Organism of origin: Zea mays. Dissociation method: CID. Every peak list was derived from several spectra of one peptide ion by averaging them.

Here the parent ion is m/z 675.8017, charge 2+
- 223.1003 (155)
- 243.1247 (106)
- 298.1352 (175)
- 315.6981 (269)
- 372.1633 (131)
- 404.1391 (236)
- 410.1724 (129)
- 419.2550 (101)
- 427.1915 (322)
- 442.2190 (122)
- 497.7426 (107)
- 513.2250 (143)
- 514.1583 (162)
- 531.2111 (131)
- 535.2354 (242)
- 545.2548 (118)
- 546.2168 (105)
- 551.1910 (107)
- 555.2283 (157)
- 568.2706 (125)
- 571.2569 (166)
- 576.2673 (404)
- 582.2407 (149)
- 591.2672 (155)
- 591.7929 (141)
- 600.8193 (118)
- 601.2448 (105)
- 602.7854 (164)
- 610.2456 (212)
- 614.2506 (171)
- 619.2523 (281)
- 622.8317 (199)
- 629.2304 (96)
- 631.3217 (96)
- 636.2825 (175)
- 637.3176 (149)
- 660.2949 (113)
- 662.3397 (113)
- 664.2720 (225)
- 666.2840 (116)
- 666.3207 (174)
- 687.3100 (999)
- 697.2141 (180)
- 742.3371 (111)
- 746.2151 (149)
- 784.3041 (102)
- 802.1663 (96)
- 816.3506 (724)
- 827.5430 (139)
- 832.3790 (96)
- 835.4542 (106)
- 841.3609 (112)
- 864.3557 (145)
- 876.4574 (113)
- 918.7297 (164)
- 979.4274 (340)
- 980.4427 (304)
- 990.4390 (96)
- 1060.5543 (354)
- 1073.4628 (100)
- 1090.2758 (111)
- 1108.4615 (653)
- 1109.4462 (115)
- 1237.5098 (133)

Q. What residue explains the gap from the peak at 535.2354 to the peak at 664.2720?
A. Gap 129.0366: glutamate (E), residue mass 129.0426.

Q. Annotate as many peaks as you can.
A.
y3: 427.1915
y5: 687.3100
y6: 816.3506
y7: 979.4274
y8: 1108.4615
y9: 1237.5098
y9++: 619.2523
b2: 243.1247
b3: 372.1633
b4: 535.2354
b5: 664.2720
b8++: 531.2111
y3-NH3: 410.1724
y8-NH3++: 546.2168
y9-H2O++: 610.2456
a5: 636.2825
internal EEYE: 551.1910
y7 13C: 980.4427
y8 13C: 1109.4462

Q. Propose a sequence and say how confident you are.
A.
#1 LEEYEPYHDR (99%)

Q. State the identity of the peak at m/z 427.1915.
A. m/z 427.1915 represents y3, namely the last 3 residues (HDR), charge 1+.

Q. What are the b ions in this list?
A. b2, b3, b4, b5 and b8.

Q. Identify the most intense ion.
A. The annotation at m/z 687.3100 is y5, which stands for the last 5 residues (PYHDR), charge 1+.

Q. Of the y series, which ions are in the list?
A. y3, y5, y6, y7, y8 and y9.